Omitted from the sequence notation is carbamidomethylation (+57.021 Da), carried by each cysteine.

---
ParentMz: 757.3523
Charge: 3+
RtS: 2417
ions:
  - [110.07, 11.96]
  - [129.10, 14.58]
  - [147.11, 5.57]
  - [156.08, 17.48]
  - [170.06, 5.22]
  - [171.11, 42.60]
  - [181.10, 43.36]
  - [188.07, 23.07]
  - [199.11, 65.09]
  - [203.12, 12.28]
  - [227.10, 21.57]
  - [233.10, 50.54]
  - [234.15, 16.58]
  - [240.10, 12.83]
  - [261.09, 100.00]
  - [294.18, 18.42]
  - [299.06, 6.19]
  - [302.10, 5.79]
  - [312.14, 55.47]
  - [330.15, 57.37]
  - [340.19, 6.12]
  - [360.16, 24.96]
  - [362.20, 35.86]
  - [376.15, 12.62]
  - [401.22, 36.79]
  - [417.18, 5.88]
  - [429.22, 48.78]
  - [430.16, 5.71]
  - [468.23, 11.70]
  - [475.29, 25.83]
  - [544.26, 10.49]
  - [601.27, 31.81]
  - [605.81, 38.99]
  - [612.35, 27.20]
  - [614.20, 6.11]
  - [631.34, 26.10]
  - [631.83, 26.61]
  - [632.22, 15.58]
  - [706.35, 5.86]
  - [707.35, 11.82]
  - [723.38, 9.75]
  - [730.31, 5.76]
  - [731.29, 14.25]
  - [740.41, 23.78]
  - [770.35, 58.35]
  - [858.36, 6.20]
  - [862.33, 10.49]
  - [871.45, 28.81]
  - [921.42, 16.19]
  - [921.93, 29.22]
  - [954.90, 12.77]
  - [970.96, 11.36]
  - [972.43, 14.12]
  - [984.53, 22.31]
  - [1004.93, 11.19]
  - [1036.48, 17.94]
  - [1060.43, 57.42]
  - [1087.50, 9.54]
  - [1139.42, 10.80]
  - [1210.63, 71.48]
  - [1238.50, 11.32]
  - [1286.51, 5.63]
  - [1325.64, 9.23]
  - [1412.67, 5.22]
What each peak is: 147.11 is y1, 234.15 is y2, 362.20 is y4, 475.29 is y5, 612.35 is y6, 740.41 is y7, 871.45 is y8, 984.53 is y9, 1210.63 is y11, 605.81 is y11++, 921.42 is y17++, 970.96 is y18++, 1036.48 is y19++, 199.11 is b2, 330.15 is b3, 429.22 is b4, 601.27 is b6, 730.31 is b7, 858.36 is b8, 1060.43 is b10, 1286.51 is b12, 129.10 is y1-H2O, 723.38 is y7-NH3, 181.10 is b2-H2O, 312.14 is b3-H2O, 468.23 is b5-H2O, 171.11 is a2, 401.22 is a4, 227.10 is int(PE), 233.10 is int(TM), 302.10 is int(GDE), 340.19 is int(PEL), 110.07 is immonium H, 921.93 is y17++ iso1
Likeliest peptide: PTMVGDEQSDPELMQHLGASK (prob. 0.99)
Elemental formula: C94H152N26O35S2
Calculated monoisotopic mass: 2269.0355 Da
Precursor mass error: -0.2 ppm
Intensity explained: 65%
Cleavages seen: 15 of 20
Protein: GTP cyclohydrolase 1 feedback regulatory protein (GCHFR, P30047)
Protein positions: 16-36

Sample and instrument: Taxon: Homo sapiens. Fragmentation was carried out by HCD.